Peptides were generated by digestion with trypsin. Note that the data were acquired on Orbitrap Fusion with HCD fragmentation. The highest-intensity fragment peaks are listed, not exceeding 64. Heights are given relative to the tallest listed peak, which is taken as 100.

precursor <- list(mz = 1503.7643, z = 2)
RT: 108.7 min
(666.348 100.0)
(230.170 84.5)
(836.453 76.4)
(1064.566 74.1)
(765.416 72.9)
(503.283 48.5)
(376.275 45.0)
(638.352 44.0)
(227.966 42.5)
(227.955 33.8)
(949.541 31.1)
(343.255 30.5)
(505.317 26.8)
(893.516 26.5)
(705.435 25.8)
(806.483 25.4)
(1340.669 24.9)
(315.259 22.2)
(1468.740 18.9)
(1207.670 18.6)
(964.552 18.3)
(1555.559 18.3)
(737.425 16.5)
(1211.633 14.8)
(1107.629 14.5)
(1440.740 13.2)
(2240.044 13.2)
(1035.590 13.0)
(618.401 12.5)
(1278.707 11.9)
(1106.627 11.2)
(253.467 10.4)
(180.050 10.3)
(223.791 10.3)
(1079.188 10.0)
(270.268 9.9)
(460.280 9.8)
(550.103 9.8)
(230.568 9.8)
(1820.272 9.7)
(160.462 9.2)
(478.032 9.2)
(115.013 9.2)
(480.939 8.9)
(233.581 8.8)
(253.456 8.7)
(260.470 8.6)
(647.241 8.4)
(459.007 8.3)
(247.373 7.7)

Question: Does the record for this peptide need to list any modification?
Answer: Yes. What should be reported: a TMT 6/10/11-plex tag on the N-terminus, carbamidomethylation on C2 and a TMT 6/10/11-plex tag on K23.

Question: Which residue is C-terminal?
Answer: K, lysine.

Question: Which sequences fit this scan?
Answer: [TMT6plex]-LC[Carbamidomethyl]YVALDFEQEMATAAASTSLEK[TMT6plex]
Posterior probability: 99%

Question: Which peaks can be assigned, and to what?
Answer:
666.348,b3
230.170,intact tag
836.453,b5
1064.566,b7
765.416,b4
503.283,b2
376.275,y1
638.352,a3
949.541,b6
343.255,b1
505.317,y2
893.516,y6
705.435,y4
806.483,y5
1340.669,b9
315.259,a1
1468.740,b10
1207.670,y10
964.552,y7
737.425,a4
1211.633,b8
1107.629,y9 13C
1440.740,a10
1035.590,y8
618.401,y3
1278.707,y11
1106.627,y9